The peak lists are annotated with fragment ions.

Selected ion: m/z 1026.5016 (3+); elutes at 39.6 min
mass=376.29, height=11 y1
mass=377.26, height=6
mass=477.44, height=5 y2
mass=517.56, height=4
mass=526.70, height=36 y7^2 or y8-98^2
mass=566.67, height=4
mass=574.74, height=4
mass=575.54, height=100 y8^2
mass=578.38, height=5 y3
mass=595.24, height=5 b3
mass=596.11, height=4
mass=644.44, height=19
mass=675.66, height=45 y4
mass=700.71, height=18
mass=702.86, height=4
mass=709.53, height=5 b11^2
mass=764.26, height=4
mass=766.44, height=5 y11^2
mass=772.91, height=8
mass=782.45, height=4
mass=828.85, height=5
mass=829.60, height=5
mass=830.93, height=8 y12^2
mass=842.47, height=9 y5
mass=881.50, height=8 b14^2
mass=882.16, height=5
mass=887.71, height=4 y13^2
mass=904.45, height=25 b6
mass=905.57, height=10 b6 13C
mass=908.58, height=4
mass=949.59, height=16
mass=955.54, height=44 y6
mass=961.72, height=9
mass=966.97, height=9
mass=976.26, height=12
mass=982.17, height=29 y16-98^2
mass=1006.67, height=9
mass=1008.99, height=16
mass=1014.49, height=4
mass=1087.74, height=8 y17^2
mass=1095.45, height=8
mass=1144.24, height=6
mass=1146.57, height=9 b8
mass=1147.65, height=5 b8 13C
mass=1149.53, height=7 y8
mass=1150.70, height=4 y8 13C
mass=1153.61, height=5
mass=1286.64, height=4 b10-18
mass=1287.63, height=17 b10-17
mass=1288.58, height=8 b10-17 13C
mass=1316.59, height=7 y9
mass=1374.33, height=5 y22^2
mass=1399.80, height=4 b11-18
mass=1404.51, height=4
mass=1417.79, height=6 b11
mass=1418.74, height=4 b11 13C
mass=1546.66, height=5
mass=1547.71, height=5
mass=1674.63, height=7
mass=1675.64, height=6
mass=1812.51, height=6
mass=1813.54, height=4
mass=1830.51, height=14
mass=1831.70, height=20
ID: [+229.1629]-TPS[+79.9663]PLVLEGTIEQSS[+79.9663]PPLS[+79.9663]PTTK[+229.1629] [weak]; else [+229.1629]-T[+79.9663]PSPLVLEGTIEQSS[+79.9663]PPLS[+79.9663]PTTK[+229.1629] [very weak]; else [+229.1629]-TPS[+79.9663]PLVLEGTIEQS[+79.9663]SPPLS[+79.9663]PTTK[+229.1629] [very weak]
The fragments leave the site open.
From protein: Lymphocyte-specific protein 1 (LSP1, P33241)
Residues: 175-197
Organism: Homo sapiens

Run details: The sample analysed here came from Homo sapiens. The study asks which protein expression and phosphorylation changes follow microtubule depolymerization by vincristine in G1-phase primary acute lymphoblastic leukemia cells. Elutriated G1 cells were treated with vehicle or vincristine for 12 h, with or without palbociclib pretreatment to block death induction, in biological triplicate and measured by TMT-multiplexed phosphoproteomics and total proteomics. RIPA lysis, FASP trypsin/LysC digestion, TMT10-plex labelling, TiO2 and Fe-NTA phosphopeptide enrichment, basic pH RP fractionation into 18 super-fractions, nanoLC C18, Orbitrap Fusion Lumos SPS-MS3. Proteins were digested with trypsin. Measurements were performed with Orbitrap Fusion Lumos as the instrument. Fragment m/z values are accurate only to about 0.5.